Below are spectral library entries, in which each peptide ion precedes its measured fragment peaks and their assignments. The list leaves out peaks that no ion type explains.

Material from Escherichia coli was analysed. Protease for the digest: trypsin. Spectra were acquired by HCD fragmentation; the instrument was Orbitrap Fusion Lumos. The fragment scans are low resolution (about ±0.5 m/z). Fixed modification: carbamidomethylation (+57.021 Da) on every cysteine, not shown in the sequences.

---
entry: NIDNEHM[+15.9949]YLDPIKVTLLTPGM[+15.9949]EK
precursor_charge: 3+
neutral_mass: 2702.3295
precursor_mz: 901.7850
moz: [129.16, 136.20, 147.21, 200.16, 228.21, 258.16, 276.16, 315.20, 577.26, 578.24, 586.26, 612.32, 678.29, 723.28, 727.41, 791.42, 870.35, 904.49, 1005.54, 1006.53, 1104.52, 1261.49, 1262.51]
i: [999, 250, 135, 592, 227, 137, 153, 194, 847, 306, 141, 137, 329, 210, 140, 185, 166, 155, 254, 132, 141, 291, 163]
label: ["y1-18", "Y immonium", "y1", "a2", "b2", "y2-18", "y2", "a3", "y5", "y5 M+1", "b5", "y16^3", "y6", "b6", "b12-18^2", "y7", "b7", "y8", "y9", "y9 M+1", "y10", "b10", "b10 M+1"]
ID confidence: confident

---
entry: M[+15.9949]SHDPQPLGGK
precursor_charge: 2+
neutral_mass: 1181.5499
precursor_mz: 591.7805
moz: [129.16, 147.12, 204.21, 261.21, 471.29, 472.30, 474.89, 487.17, 488.15, 518.51, 696.36, 697.37, 712.25, 811.37]
i: [512, 340, 308, 762, 999, 321, 520, 578, 206, 177, 959, 473, 408, 235]
label: ["y1-18", "y1", "y2", "y3", "y5", "y5 M+1", "y9^2", "b4", "b4 M+1", "y10^2", "y7", "y7 M+1", "b6", "y8"]
ID confidence: confident